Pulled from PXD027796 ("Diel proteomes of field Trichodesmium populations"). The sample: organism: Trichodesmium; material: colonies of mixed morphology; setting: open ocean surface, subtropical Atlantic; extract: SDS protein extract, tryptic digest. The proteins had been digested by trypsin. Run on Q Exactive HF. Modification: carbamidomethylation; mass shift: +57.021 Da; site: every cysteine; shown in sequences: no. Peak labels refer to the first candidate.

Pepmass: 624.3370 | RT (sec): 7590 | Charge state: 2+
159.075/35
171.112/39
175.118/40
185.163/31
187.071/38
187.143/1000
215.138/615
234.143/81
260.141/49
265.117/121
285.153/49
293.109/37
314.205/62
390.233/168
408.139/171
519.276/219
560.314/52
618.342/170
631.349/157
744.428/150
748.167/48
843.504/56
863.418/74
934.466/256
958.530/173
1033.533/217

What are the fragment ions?
mz,ion
234.143,y2 +SK
390.233,y4 +GV
519.276,y5 +E
618.342,y6 +V
863.418,y8 +NM
934.466,y9 +A
1033.533,y10 +V
215.138,b2 +TL
314.205,b3 +V
187.143,a2
159.075,internal-EG-CO
171.112,internal-VA
187.071,internal-EG
285.153,internal-VAN

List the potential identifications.
TLVANMVEGVSK
Match confidence: confident

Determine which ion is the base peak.
The peak at m/z 187.143 is the ion a2, which here means the first 2 residues (TL), charge 1+, minus CO.

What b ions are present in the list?
b2 and b3.